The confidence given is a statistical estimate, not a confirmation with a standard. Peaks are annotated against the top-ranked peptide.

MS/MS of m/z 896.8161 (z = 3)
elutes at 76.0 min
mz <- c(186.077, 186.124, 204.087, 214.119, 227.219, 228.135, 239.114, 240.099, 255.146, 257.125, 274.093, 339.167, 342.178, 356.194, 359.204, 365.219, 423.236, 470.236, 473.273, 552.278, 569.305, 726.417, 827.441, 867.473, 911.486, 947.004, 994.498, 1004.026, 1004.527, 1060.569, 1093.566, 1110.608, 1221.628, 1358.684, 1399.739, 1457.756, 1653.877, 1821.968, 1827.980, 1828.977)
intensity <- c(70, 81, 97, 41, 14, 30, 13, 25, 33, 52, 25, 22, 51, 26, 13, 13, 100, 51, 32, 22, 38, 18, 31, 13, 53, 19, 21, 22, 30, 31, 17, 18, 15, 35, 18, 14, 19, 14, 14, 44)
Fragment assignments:
a2: 186.124
b2: 214.119
internal-VQ: 228.135
y2: 255.146
internal-QQ: 257.125
b3: 342.178
internal-VQQ: 356.194
internal-PAPV: 365.219
y4: 423.236
b4: 470.236
y5: 552.278
b5: 569.305
y15(2+): 827.441
b8: 867.473
y17(2+): 911.486
y18(2+): 947.004
y9: 994.498
y19(2+): 1004.026
y19(2+) isotope: 1004.527
y20(2+): 1060.569
y10: 1093.566
y11: 1221.628
y12: 1358.684
y13: 1457.756
y15: 1653.877
y17: 1821.968
Candidate: NVQQVINAPAPVVHQVVQNTEPAVH (high, 99%)
Modified residues: none; Formula: C118H190N36O36; Error: +4.5 ppm; Matched intensity: 67%; Bond coverage: 16 of 24; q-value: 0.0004; Specificity: one end was not made by the enzyme; Order not shown by the fragments: N1-V2, P9-A10, P11-V12, V17-T20, P22-A23, V24-H25

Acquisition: Species: Danio rerio. Digest: trypsin. The method of fragmentation was HCD.